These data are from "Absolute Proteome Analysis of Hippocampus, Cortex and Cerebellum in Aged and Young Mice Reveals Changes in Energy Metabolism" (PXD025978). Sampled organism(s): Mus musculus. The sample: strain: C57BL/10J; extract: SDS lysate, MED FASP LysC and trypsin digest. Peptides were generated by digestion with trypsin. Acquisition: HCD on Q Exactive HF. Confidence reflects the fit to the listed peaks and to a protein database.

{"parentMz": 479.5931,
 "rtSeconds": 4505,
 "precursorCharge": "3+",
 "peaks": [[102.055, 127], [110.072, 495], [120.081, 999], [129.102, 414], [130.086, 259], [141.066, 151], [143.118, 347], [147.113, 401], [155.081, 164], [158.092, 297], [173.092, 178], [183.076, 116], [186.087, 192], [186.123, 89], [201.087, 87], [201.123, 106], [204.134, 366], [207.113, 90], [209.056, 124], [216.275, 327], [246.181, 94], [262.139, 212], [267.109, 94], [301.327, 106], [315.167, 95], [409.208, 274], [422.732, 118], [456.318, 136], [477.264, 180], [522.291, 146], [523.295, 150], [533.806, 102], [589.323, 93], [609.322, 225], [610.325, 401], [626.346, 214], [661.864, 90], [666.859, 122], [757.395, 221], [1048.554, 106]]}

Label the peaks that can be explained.
imm. F	120.081
y1-H2O	129.102
y1	147.113
y2	204.134
a2	158.092
y1-NH3	130.086
y11 2+	626.346
b2	186.087
y8 2+	477.264
imm. E	102.055
y9 2+	533.806
y3-H2O	315.167
y10-NH3 2+	589.323
y12 2+	661.864
y2-H2O	186.123

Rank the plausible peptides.
NAGQIFRGFLEGK (confidence 99%)

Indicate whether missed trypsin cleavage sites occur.
After R7; 1 in total.

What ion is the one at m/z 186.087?
The peak at m/z 186.087 belongs to b2, i.e. the first 2 residues (NA), charge 1+.

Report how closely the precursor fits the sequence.
The error is +0.2 ppm, given a calculated m/z of 479.5930.